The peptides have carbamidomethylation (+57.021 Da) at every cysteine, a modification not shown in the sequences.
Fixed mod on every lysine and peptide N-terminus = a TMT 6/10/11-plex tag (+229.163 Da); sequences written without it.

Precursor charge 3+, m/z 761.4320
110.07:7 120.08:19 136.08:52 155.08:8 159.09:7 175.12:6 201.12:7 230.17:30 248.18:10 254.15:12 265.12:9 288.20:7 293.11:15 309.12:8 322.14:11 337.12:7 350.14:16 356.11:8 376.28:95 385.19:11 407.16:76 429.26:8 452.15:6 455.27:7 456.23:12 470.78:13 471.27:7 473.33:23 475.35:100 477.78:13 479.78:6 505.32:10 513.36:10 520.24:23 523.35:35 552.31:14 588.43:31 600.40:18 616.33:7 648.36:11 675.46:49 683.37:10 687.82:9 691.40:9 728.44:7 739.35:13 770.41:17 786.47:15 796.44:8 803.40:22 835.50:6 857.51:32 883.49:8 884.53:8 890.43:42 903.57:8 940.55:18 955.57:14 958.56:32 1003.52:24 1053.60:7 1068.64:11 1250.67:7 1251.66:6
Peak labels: 136.08 -> Y immonium | 159.09 -> W immonium | 201.12 -> int LS | 230.17 -> tag ion | 265.12 -> int TY | 293.11 -> int YE | 376.28 -> y1 | 475.35 -> y2 | 513.36 -> b3 | 588.43 -> y3 | 600.40 -> b4 | 675.46 -> y4 | 786.47 -> b5 | 857.51 -> b6 | 903.57 -> y6 | 940.55 -> b7-H2O | 958.56 -> b7 | 1250.67 -> b9
Candidate: VLASWATYEEDLSIVK
Confidence: almost certain, 99%
Matched intensity: 46%
Backbone bonds with an ion: 11 of 15
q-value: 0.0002

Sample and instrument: Origin (species): Rattus norvegicus. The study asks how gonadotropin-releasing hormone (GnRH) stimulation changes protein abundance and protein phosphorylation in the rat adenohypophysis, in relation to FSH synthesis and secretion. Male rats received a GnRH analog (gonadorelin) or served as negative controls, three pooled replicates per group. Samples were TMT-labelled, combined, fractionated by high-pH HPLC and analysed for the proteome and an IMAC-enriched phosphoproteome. The peptides come from proteins digested with trypsin. Acquisition: HCD on Q Exactive HF.